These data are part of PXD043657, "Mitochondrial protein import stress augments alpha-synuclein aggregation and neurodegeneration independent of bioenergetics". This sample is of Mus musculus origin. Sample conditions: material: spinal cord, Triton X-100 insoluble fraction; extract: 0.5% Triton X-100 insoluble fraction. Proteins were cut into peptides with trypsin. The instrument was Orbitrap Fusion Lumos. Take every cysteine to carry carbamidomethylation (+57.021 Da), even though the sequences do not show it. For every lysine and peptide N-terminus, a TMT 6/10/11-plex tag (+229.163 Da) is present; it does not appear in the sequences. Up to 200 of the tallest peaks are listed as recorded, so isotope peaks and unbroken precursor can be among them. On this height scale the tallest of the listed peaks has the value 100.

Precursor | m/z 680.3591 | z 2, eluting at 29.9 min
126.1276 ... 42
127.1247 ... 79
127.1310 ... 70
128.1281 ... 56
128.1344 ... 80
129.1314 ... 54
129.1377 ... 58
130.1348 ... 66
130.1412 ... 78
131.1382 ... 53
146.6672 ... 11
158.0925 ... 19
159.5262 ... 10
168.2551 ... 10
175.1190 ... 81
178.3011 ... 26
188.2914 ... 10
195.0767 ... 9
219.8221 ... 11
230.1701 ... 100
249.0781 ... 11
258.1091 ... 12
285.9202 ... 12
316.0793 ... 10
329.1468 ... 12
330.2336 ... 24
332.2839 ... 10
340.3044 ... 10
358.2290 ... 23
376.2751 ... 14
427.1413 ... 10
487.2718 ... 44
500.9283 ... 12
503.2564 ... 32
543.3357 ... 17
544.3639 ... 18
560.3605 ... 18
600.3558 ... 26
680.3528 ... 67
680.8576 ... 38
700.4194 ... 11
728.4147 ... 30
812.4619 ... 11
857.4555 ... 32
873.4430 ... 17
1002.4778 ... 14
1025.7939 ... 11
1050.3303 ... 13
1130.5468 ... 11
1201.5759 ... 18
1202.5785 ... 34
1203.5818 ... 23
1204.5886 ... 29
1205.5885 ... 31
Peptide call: QELQEAQER (0.99)
Formula: C53[13C]4H95N16[15N]O21 | Error: +3.2 ppm | Cleavages seen: 6 of 8 | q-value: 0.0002 | Protein: Golgin subfamily A member 2 (Golga2, Q921M4) | Measured neutral mass: 1358.704 Da
Peak assignments:
reporter 126.13
reporter 127.12
reporter 127.13
reporter 128.13
reporter 128.13
reporter 129.13
reporter 129.14
reporter 130.13
reporter 130.14
reporter 131.14
y1-NH3 158.09
y1 175.12
tag ion 230.17
int QEA 329.15
a1 330.23
b1 358.23
b2 487.27
y4 503.26
b3 600.36
p^2 680.35
p^2 13C 680.86
a4 700.42
b4 728.41
b5 857.46
y7 873.44
y8 1002.48